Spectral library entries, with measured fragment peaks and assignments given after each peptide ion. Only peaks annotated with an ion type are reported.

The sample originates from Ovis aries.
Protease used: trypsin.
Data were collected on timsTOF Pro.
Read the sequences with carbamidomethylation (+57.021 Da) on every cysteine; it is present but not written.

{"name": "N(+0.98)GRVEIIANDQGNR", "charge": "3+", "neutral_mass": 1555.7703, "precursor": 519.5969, "peaks": [[279.142,6.4,"b5^2"],[346.184,23.5,"y3"],[387.677,9.6,"y7^2"],[474.247,33.3,"y4"],[500.760,6.1,"y9^2"],[557.266,59.9,"b5"],[589.259,18.0,"y5"],[597.789,7.0,"b11-17^2"],[642.350,19.8,"a6"],[670.348,100.0,"b6"],[703.313,47.3,"y6"],[755.434,18.7,"a7"],[774.345,12.8,"y7"],[783.434,27.8,"b7"],[837.440,5.8,"b8-17"],[870.407,5.1,"y8-17"],[887.450,5.0,"y8"],[968.504,6.8,"b9"]]}
Assignment confidence: highly likely, 95%